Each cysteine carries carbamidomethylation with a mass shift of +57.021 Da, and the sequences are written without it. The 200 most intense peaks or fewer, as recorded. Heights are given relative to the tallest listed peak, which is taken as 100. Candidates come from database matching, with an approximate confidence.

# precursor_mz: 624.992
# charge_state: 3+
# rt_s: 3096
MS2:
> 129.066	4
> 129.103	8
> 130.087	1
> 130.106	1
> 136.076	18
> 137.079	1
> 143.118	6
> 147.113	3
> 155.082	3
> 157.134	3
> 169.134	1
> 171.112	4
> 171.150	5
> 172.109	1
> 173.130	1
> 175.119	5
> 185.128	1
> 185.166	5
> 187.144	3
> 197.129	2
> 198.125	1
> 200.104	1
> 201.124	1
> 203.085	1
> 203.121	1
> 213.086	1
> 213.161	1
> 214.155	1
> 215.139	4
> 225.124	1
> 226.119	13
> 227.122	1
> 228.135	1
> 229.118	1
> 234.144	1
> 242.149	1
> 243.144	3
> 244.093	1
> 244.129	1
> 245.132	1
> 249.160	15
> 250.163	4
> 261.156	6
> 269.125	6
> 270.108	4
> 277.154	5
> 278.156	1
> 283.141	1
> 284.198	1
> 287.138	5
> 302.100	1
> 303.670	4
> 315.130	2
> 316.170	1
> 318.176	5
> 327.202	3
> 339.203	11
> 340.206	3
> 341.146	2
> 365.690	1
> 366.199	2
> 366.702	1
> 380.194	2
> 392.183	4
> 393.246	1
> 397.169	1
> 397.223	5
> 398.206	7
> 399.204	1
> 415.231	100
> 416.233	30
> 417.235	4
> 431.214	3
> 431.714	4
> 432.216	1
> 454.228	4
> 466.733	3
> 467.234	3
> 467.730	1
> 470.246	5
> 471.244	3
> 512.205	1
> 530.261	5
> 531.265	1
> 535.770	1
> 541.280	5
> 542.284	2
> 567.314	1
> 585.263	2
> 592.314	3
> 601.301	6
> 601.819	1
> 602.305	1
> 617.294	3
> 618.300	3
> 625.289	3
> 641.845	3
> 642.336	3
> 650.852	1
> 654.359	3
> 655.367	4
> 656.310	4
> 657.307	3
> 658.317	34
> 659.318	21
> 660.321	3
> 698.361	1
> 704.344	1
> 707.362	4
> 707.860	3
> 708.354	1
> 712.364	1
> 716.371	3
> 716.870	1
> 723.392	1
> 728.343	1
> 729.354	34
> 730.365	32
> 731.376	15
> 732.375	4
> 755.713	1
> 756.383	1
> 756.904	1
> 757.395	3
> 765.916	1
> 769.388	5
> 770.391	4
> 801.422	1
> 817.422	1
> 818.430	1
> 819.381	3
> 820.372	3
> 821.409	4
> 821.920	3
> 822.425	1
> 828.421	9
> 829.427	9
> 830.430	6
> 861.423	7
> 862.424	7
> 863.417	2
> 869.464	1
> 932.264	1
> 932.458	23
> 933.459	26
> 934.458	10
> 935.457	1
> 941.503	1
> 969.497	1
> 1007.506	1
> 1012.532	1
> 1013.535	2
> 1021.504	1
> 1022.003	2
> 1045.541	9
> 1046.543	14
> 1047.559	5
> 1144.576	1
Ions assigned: y1 +K at 147.113 | y2 +N at 261.156 | y3 +G at 318.176 | y4 +P at 415.231 | y5 +D at 530.261 | y6 +A at 601.301 | y7 +G at 658.317 | y8 +A at 729.354 | y9 +V at 828.421 | y10 +L at 941.503 | b2 +YL at 277.154 | b3 +D at 392.183 | b5 +PQ at 617.294 | b7 +LM at 861.423 | b8 +A at 932.458 | b9 +L at 1045.541 | y1-H2O at 129.103 | y1-NH3 at 130.087 | y2-H2O at 243.144 | y2-NH3 at 244.129 | y4-H2O at 397.223 | y4-NH3 at 398.206 | b6-H2O at 712.364 | a2 at 249.160 | internal AG at 129.066 | internal VA-CO at 143.118 | internal PG at 155.082 | internal AL-CO at 157.134 | internal VA at 171.112 | internal AL at 185.128 | internal LV-CO at 185.166 | internal PQ-CO at 198.125 | internal AGA at 200.104 | internal LD-CO at 201.124 | internal MA at 203.085 | internal DP at 213.086 | internal LV at 213.161 | internal QL-CO at 214.155 | internal PQ at 226.119 | internal VAG at 228.135 | internal LD at 229.118 | internal QL at 242.149 | internal GAD at 244.093 | internal LM at 245.132 | internal PGN at 269.125 | internal DPG at 270.108 | internal ALV at 284.198 | internal AGAD at 315.130 | internal LMA at 316.170 | internal PQL at 339.203 | internal DPQ at 341.146 | internal LDPQ at 454.228 | internal PQLM at 470.246 | internal PQLMA at 541.280 | Imm-Y at 136.076 | y1-H2O isotope at 130.106 | Imm-Y isotope at 137.079 | internal PQ isotope at 227.122 | a2 isotope at 250.163 | b2 isotope at 278.156 | internal PQL isotope at 340.206 | y4 isotope at 416.233 | y4 2nd isotope at 417.235 | internal PQLM isotope at 471.244 | y5 isotope at 531.265 | internal PQLMA isotope at 542.284 | y6 isotope at 602.305 | b5 isotope at 618.300 | y7 isotope at 659.318 | y7 2nd isotope at 660.321 | y9 isotope at 829.427 | y9 2nd isotope at 830.430 | b7 isotope at 862.424 | b8 isotope at 933.459 | b8 2nd isotope at 934.458 | b8 3rd isotope at 935.457
Candidates, best first: {"YLDPQLMALVAGADPGNK": 0.99}
Modifications: none
Monoisotopic mass: 1871.9451 Da
Cleavages seen: 14 of 17
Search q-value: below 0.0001
Observed mass: 1871.954 Da

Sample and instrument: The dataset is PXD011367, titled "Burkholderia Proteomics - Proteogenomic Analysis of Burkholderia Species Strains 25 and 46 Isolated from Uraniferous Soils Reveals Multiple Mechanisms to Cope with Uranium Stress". The specimen is from Burkholderia sp. H5.7(2011). Sample details: strain: SRS-46; genome: SAMN08567954; material: cells; treatment: untreated (no uranium); dose: 0 µM uranium; time: 1 day; medium: 4 M medium with 0.04% yeast extract. Enzyme: trypsin. Instrument | Q Exactive.